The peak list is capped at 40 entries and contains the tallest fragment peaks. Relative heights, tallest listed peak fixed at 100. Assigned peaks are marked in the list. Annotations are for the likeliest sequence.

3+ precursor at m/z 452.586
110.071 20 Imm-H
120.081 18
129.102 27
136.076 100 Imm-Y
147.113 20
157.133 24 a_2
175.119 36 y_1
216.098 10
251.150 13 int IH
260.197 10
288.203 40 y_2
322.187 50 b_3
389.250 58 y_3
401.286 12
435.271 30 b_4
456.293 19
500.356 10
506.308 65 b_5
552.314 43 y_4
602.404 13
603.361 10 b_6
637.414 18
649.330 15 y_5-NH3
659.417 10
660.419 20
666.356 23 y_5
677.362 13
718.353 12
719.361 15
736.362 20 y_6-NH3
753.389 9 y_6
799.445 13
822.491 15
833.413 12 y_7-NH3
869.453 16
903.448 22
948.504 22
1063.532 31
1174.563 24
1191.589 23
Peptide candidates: {"AIHLAPSNYTLR": "99%"}
Molecular formula: C61H98N18O17
Theoretical neutral mass: 1354.7357 Da
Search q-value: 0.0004
Residues the ladder does not order: A1-H3

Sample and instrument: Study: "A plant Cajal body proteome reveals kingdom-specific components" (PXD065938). Species of origin: Nicotiana benthamiana. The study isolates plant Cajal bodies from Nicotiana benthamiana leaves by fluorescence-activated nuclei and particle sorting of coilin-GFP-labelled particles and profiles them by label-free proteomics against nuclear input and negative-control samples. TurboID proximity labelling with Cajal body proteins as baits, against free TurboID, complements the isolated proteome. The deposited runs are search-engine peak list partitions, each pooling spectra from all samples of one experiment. The sample: material: leaf nuclear fractions and isolated Cajal bodies; extract: fluorescence-activated sorted nuclei and particles, crosslink reversed; method: label-free, Orbitrap Exploris 480, top20 HCD; pooled peak list. The sample was digested using trypsin. Note that fragments of known charge are reported as if singly charged.